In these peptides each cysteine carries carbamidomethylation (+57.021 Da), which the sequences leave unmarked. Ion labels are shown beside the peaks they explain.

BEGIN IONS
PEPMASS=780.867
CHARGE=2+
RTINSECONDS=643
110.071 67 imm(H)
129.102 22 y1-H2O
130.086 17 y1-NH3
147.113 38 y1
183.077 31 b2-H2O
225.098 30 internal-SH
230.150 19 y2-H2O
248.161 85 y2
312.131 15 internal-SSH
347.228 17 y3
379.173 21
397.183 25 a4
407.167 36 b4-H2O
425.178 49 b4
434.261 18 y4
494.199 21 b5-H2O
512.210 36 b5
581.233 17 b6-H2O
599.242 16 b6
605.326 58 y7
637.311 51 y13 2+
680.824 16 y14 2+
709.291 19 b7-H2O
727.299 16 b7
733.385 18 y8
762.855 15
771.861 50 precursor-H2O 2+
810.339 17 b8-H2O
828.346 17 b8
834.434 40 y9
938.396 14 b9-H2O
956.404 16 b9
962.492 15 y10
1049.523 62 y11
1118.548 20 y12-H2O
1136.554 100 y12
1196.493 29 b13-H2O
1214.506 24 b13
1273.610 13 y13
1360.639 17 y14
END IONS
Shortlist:
1. [+42.0106]-ASSHSSQTQGGGSVTK (99%)
Mods: acetylation on the N-terminus
Calculated mass: 1559.7176 Da
Protein match: Prelamin-A/C (LMNA, P02545)
Protein positions: 402-417
Organism: Homo sapiens
Order taken from the database: A1-S2

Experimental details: The sample was obtained from Homo sapiens. Conditions of this sample: clinical group: histologically normal; time: adult; material: testis; extract: SDS-PAGE gel protein fractionation; method: gel fractionation, LTQ Orbitrap Elite; fraction: 10. Protein digestion was performed with trypsin. Peptide fragmentation: HCD.